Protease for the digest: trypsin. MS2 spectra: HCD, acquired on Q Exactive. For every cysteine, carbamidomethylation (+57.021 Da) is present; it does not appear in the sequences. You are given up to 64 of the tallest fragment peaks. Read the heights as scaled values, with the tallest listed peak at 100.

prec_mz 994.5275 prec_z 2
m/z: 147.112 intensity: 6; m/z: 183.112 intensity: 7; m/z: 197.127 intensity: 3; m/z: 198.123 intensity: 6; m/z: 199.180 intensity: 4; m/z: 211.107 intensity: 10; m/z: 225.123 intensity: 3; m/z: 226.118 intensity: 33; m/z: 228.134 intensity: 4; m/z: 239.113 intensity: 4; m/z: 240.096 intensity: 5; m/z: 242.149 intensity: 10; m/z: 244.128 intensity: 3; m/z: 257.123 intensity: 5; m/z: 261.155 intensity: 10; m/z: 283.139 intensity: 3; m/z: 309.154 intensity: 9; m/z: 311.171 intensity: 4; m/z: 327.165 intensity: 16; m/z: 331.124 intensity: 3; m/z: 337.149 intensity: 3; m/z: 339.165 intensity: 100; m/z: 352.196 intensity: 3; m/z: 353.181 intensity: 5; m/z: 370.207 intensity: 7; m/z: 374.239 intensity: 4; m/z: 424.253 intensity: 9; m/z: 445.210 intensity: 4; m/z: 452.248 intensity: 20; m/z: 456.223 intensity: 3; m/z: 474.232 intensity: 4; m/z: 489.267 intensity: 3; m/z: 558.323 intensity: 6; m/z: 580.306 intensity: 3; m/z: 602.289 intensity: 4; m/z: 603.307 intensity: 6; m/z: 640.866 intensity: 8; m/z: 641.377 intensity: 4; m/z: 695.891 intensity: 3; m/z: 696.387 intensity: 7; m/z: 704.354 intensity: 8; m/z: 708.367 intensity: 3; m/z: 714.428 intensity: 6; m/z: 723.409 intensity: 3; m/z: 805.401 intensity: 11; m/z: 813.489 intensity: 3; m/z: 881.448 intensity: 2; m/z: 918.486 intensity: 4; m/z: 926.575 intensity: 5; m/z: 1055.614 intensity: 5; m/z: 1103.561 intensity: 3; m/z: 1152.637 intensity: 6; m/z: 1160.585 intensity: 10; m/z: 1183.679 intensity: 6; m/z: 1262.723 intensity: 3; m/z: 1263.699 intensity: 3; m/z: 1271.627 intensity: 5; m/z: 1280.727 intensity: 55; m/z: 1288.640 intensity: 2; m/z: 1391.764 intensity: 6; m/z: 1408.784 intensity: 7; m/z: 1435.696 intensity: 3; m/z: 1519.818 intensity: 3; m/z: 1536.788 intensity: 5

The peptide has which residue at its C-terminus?
Lysine, symbol K.

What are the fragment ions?
y1 147.112
a2 199.180
y2-NH3 244.128
y2 261.155
y3 374.239
y4 489.267
y5 603.307
y6 704.354
y7 805.401
y16^2 881.448
y8 918.486
y10 1103.561
y11 1160.585
y12-NH3 1271.627
y12 1288.640
y13 1435.696

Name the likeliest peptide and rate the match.
LLPQTFQGGQITTNDLNK
Est. probability: 99%
Competing matches: none close

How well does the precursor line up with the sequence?
We calculate m/z 994.5260, so the error is +1.5 ppm.

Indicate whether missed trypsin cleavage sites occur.
There are none.